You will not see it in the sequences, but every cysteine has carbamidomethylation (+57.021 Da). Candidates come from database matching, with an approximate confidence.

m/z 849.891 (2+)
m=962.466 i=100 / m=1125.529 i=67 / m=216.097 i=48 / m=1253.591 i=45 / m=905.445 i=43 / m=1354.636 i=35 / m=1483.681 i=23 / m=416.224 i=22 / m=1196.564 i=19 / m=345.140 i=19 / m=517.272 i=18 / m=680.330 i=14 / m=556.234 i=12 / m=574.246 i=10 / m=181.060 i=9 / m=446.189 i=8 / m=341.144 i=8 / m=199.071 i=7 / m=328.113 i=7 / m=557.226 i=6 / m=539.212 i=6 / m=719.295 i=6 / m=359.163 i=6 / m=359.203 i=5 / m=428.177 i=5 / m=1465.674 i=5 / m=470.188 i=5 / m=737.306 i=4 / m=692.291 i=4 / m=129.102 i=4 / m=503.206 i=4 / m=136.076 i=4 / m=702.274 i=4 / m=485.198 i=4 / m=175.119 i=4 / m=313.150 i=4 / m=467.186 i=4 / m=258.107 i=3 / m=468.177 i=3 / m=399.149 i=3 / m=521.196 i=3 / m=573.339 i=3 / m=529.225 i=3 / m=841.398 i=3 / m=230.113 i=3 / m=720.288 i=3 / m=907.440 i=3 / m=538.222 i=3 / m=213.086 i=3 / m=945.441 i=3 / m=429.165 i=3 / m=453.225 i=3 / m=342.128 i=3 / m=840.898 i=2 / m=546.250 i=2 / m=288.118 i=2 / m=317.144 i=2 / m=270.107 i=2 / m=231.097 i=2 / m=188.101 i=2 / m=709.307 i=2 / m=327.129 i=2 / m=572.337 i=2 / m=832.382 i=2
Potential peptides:
1. SQETGAYGPQYTGPSR (prob. 99%)
Chemical formula: C72H107N21O27; Calculated mass: 1697.7645 Da; Explained intensity: 86%; Backbone bonds with an ion: 12 of 15; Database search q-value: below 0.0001; From protein: Uncharacterized protein (100118785, A0A7M7G1N3); Position in protein: 73-88; Neutral mass: 1697.767 Da; Residues the ladder does not order: S1-Q2, P9-Q10, P14-S15
Interpreted peaks: [(175.119, "y1"), (359.203, "y3"), (416.224, "y4"), (517.272, "y5"), (680.330, "y6"), (905.445, "y8"), (453.225, "y8^2+"), (962.466, "y9"), (1125.529, "y10"), (1196.564, "y11"), (1253.591, "y12"), (1354.636, "y13"), (1483.681, "y14"), (216.097, "b2"), (345.140, "b3"), (446.189, "b4"), (503.206, "b5"), (574.246, "b6"), (737.306, "b7"), (945.441, "y9-17"), (1465.674, "y14-18"), (199.071, "b2-17"), (327.129, "b3-18"), (328.113, "b3-17"), (428.177, "b4-18"), (429.165, "b4-17"), (485.198, "b5-18"), (556.234, "b6-18"), (719.295, "b7-18"), (720.288, "b7-17"), (188.101, "a2"), (317.144, "a3"), (546.250, "a6"), (213.086, "internal-ET-18"), (230.113, "internal-TGA"), (231.097, "internal-ET"), (258.107, "internal-QE"), (270.107, "internal-ETG-18"), (288.118, "internal-ETG"), (136.076, "imm. Y")]

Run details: Sample organism: Nasonia vitripennis. Peptides were produced with trypsin as the protease. Analysis was carried out on Q Exactive HF.